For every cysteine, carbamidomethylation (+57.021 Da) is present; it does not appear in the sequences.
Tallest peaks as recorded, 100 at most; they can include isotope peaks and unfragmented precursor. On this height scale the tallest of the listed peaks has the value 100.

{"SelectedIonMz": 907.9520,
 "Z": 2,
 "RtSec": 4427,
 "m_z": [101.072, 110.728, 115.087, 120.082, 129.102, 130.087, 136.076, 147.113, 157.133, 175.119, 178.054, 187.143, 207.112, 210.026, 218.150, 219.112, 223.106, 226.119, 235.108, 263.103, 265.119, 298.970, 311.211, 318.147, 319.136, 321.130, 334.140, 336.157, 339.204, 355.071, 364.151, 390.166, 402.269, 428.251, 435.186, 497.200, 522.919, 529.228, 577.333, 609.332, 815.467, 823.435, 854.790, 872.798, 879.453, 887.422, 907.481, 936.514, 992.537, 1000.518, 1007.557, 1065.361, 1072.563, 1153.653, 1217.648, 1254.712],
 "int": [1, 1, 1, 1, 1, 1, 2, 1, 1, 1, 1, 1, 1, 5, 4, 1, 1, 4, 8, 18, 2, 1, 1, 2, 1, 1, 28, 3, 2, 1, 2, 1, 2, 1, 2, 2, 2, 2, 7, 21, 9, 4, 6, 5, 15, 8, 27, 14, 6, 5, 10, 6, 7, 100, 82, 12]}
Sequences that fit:
  DFAYTPQISM(+15.99)KDAIAK (confidence 99%)
Modifications: oxidation on M10 | Chemical formula: C81H127N19O26S | Protein's organism: Chlamydomonas reinhardtii | Order taken from the database: D1-F2, P6-Q7, S9-D12, A13-I14
Assignments: 101.072 -> imm Q, 120.082 -> imm F, 129.102 -> y1-H2O, 130.087 -> y1-NH3, 136.076 -> imm Y, 147.113 -> y1, 218.150 -> y2, 219.112 -> FA internal, 226.119 -> PQ internal, 235.108 -> a2, 263.103 -> b2, 265.119 -> YT internal, 334.140 -> b3, 336.157 -> AYT internal, 339.204 -> PQI internal, 402.269 -> y4, 428.251 -> KDAI internal, 497.200 -> b4, 577.333 -> y11-CH4SO++, 609.332 -> y11++, 879.453 -> y8, 992.537 -> y9, 1153.653 -> y11-CH4SO, 1217.648 -> y11

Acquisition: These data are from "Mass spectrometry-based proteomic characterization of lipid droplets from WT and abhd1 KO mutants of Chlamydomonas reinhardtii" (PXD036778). Sample species: Chlamydomonas reinhardtii. Sample conditions: material: isolated lipid droplets; treatment: nitrogen starvation; genotype: wild type. Proteins were proteolysed with trypsin. Spectra from Q Exactive HF.